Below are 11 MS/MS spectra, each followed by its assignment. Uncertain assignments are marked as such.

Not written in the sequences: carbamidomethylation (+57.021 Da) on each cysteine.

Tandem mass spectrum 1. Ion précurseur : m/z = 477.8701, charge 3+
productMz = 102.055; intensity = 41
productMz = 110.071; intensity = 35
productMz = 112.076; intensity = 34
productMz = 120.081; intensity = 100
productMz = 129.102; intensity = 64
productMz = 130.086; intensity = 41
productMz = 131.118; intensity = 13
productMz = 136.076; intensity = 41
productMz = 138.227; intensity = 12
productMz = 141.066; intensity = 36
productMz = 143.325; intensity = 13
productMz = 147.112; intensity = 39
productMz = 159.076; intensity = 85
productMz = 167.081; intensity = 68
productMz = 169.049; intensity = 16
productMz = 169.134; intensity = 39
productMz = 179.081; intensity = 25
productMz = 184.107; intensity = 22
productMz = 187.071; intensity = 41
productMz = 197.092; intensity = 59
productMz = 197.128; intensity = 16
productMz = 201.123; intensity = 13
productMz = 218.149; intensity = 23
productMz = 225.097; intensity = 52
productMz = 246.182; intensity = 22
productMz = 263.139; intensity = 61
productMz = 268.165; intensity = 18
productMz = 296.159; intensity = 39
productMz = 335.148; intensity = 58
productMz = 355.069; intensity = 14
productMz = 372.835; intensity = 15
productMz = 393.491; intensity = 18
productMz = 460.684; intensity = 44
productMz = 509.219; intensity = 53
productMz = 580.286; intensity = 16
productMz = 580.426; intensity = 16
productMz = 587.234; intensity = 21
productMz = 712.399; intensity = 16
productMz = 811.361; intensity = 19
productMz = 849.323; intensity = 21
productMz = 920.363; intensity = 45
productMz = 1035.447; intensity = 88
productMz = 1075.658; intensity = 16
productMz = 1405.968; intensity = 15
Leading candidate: GEEPVAFDHDCR
Assignment confidence: fairly high, 90%
Theoretical neutral mass: 1430.5885 Da
Fragment matches: 102.055: Imm-E, 110.071: Imm-H, 120.081: Imm-F, 159.076: a2, 187.071: b2, 268.165: int PVA, 335.148: y2, 372.835: y9 3+, 460.684: y7 2+, 587.234: y4, 849.323: y6, 920.363: y7

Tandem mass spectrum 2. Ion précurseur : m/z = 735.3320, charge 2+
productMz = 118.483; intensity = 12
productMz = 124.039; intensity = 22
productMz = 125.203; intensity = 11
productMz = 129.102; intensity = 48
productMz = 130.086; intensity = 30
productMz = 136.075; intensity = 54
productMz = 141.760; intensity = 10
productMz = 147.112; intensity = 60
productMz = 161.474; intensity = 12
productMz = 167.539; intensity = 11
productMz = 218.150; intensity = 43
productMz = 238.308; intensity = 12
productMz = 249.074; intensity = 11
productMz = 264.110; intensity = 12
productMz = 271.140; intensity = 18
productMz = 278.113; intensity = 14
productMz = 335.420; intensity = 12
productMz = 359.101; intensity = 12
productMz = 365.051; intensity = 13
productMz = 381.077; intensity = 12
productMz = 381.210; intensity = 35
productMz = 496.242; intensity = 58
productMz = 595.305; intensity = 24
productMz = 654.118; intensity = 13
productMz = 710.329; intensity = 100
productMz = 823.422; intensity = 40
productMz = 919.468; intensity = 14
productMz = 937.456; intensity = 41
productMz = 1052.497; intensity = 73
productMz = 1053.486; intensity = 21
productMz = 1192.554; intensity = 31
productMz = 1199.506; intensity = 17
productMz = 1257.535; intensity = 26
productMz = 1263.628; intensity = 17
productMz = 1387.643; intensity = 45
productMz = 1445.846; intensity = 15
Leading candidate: GGVGM(+15.99)DNIDVDYAK
Assignment confidence: high, 99%
Theoretical neutral mass: 1468.6504 Da
Fragment matches: 129.102: y1-H2O, 130.086: y1-NH3, 136.075: Imm-Y, 147.112: y1, 218.150: y2, 271.140: b4, 381.210: y3, 496.242: y4, 595.305: y5, 710.329: y6, 823.422: y7, 919.468: y8-H2O, 937.456: y8, 1052.497: y9, 1199.506: y10

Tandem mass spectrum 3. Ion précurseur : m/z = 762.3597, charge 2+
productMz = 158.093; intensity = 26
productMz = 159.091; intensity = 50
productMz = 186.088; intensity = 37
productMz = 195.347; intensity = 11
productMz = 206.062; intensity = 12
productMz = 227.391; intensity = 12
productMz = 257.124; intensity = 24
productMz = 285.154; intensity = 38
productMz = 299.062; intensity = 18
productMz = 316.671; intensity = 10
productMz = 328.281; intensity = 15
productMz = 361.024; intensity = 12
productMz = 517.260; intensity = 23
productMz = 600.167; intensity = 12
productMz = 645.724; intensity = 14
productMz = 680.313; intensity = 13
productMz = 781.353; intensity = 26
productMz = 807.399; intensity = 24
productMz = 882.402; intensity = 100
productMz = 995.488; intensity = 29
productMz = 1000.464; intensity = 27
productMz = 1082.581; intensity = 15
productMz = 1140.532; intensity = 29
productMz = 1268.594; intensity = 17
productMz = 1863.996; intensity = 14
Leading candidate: NAVDTISNWFNDK
Assignment confidence: low, 60%
Fragment matches: 158.093: a2, 159.091: Imm-W, 186.088: b2, 285.154: b3

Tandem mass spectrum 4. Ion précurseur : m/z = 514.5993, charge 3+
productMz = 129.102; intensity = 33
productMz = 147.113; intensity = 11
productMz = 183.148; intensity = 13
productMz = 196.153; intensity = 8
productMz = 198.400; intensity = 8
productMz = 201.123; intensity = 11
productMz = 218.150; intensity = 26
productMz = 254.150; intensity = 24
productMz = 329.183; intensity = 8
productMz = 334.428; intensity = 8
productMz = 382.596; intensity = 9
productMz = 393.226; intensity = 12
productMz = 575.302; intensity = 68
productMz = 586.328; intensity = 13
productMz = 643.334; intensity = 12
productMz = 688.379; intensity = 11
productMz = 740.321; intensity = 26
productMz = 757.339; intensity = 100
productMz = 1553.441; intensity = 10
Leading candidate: DIREENPIEVEAK
Assignment confidence: fairly high, 90%
Theoretical neutral mass: 1540.7733 Da
Fragment matches: 129.102: y1-H2O, 147.113: y1, 201.123: a2, 218.150: y2, 329.183: y3-H2O, 393.226: y7 2+, 575.302: y5, 688.379: y6, 740.321: b6-NH3, 757.339: b6

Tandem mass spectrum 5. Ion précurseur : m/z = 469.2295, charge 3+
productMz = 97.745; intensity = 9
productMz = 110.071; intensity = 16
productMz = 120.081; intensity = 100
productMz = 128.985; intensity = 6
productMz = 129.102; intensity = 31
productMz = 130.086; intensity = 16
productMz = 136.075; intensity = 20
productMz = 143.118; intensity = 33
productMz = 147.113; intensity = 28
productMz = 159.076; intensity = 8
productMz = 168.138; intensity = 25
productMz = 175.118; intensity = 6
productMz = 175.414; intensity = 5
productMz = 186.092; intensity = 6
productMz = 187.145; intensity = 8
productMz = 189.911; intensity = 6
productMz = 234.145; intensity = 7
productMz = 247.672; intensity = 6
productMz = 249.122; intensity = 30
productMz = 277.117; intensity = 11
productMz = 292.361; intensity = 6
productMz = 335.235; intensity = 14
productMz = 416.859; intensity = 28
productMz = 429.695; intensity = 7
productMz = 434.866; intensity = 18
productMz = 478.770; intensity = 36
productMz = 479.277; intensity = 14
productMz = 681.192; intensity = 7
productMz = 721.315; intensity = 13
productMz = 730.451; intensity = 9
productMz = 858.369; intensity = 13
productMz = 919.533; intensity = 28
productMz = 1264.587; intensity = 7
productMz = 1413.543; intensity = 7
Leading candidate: TGLLYHGWDESK
Assignment confidence: fairly high, 90%
Theoretical neutral mass: 1404.6674 Da
Fragment matches: 110.071: Imm-H, 129.102: y1-H2O, 130.086: y1-NH3, 136.075: Imm-Y, 147.113: y1, 159.076: b2, 234.145: y2, 429.695: y7 2+, 721.315: y6, 858.369: y7

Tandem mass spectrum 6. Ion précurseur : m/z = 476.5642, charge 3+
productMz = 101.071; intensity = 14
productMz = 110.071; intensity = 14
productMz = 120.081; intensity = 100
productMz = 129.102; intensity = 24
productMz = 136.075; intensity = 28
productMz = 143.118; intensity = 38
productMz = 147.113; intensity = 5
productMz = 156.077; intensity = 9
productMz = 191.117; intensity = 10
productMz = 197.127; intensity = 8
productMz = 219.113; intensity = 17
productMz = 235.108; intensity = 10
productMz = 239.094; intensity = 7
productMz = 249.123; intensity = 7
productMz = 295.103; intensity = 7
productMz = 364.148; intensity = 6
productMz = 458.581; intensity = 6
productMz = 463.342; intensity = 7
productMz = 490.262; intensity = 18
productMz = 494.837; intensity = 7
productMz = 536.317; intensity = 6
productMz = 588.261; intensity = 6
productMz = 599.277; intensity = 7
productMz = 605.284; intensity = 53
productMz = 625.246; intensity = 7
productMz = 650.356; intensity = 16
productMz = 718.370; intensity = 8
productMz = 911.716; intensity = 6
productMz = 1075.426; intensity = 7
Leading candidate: FAFTDQIDTNQK
Assignment confidence: fairly high, 90%
Theoretical neutral mass: 1426.6729 Da
Fragment matches: 101.071: Imm-Q, 120.081: Imm-F, 129.102: y1-H2O, 147.113: y1, 191.117: a2, 219.113: b2, 249.123: int FT, 364.148: int FTD, 490.262: y4, 588.261: y5-NH3, 605.284: y5, 718.370: y6

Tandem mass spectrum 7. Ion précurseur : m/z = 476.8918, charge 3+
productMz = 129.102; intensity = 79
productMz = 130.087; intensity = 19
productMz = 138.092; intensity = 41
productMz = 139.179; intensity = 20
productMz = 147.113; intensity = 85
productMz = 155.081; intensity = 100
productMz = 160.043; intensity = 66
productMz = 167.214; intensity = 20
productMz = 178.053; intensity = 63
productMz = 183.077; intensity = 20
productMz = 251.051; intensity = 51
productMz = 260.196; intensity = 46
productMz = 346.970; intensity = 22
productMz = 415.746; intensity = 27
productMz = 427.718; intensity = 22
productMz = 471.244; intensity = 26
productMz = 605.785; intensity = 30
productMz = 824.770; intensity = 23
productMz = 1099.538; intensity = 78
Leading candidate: EAEGTSHQEAELK
Assignment confidence: fairly high, 90%
Theoretical neutral mass: 1427.6529 Da
Fragment matches: 129.102: y1-H2O, 130.087: y1-NH3, 147.113: y1, 183.077: b2-H2O, 260.196: y2, 427.718: y7 2+, 471.244: y8 2+, 605.785: y11-H2O 2+, 1099.538: y10

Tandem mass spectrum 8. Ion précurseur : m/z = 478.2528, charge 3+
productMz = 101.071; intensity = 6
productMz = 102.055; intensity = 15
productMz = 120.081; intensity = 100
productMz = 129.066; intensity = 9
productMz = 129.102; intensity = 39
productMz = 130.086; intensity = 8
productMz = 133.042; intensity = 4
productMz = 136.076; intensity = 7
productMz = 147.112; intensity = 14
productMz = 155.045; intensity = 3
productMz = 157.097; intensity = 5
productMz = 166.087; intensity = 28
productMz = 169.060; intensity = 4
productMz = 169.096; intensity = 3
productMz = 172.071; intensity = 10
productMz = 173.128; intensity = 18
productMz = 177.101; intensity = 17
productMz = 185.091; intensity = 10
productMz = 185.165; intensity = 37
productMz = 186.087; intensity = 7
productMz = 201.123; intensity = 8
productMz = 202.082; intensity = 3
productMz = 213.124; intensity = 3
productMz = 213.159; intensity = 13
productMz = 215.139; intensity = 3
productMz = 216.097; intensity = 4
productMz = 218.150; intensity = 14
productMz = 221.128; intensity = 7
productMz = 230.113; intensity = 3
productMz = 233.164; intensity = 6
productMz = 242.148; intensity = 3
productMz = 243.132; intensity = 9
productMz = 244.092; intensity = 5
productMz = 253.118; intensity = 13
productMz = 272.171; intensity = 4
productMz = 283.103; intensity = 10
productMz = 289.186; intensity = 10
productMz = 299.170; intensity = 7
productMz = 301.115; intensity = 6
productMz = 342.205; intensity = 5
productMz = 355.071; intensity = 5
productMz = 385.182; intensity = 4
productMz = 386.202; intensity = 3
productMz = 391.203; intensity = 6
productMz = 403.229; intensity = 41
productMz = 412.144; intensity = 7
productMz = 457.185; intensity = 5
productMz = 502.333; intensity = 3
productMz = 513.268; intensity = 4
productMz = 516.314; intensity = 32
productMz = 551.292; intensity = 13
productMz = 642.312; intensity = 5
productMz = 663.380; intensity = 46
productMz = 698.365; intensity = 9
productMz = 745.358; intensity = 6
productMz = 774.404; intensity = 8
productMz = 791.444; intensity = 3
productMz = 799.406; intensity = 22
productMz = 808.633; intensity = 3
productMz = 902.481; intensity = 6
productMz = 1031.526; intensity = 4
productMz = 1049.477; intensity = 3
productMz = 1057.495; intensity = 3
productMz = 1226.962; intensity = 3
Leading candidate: TQPVTFDQALQGK
Assignment confidence: medium, 70%
Next best: TQPVTFDQLAQGK [very low, 20%]
Fragment matches (top candidate): 101.071: Imm-Q, 120.081: Imm-F, 129.102: y1-H2O, 130.086: y1-NH3, 147.112: y1, 230.113: b2, 299.170: a3, 516.314: y5

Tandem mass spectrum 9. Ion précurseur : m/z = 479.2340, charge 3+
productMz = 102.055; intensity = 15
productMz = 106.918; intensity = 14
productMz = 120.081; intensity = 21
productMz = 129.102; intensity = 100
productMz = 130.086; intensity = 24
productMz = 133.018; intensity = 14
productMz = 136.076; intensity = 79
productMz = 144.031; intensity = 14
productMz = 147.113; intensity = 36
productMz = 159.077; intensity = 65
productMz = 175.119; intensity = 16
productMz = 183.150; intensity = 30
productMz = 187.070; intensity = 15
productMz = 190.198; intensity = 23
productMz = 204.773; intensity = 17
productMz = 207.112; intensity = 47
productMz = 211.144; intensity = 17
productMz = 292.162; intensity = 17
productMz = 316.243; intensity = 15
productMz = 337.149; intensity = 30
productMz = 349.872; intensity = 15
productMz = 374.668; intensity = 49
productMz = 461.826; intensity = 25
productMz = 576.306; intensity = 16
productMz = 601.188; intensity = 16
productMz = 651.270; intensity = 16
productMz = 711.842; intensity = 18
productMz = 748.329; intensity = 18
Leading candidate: DAYKPLPM(+15.99)GDGQK
Assignment confidence: fairly high, 90%
Theoretical neutral mass: 1434.6813 Da
Fragment matches: 129.102: y1-H2O, 130.086: y1-NH3, 136.076: Imm-Y, 147.113: y1, 159.077: a2, 187.070: b2, 374.668: y7 2+, 651.270: y6, 748.329: y7

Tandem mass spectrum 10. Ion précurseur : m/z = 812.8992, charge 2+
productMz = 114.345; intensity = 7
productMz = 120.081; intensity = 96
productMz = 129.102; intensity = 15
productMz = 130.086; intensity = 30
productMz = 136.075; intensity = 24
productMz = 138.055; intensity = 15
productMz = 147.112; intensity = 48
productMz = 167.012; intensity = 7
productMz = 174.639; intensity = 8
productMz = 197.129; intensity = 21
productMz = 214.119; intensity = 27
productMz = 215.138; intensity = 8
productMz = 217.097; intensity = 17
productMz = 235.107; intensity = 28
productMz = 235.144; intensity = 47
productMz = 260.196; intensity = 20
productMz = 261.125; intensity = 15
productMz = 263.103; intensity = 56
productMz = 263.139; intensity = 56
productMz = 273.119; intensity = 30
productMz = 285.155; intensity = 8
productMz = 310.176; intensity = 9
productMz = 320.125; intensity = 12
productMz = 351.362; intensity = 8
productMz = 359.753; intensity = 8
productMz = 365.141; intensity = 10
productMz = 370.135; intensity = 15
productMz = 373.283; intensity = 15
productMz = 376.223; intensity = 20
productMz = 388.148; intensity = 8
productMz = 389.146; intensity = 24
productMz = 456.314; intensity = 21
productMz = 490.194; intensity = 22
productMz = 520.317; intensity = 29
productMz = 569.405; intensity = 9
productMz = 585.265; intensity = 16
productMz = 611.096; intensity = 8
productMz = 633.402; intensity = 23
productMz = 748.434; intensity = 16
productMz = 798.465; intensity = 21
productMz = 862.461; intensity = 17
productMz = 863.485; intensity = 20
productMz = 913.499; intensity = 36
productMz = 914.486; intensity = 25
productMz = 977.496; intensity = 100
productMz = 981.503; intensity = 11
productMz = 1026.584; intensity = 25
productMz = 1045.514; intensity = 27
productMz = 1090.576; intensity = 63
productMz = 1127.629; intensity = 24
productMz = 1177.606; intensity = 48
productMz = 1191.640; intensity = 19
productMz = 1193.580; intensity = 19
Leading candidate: unassigned

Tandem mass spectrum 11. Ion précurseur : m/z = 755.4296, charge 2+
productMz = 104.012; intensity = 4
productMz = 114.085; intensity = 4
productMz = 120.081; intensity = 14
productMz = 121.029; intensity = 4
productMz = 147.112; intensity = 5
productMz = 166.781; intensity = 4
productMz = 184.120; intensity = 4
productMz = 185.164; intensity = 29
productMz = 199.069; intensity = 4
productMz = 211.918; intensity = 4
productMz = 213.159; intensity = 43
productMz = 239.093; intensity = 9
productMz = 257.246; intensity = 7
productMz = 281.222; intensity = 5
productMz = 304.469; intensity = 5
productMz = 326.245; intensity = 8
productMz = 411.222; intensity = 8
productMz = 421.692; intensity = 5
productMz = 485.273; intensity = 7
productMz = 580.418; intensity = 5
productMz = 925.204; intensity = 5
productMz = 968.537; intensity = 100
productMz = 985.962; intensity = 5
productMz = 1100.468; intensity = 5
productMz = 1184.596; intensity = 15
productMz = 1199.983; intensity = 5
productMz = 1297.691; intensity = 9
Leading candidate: none found

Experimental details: The sample material stems from Flavobacterium johnsoniae. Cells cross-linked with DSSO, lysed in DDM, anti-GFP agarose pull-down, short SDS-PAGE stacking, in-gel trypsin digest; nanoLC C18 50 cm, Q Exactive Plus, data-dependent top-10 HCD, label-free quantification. Protein cleavage by trypsin. For these measurements the instrument was Q Exactive Plus. Fragment m/z values are singly charged equivalents where a charge could be assigned, and as recorded otherwise.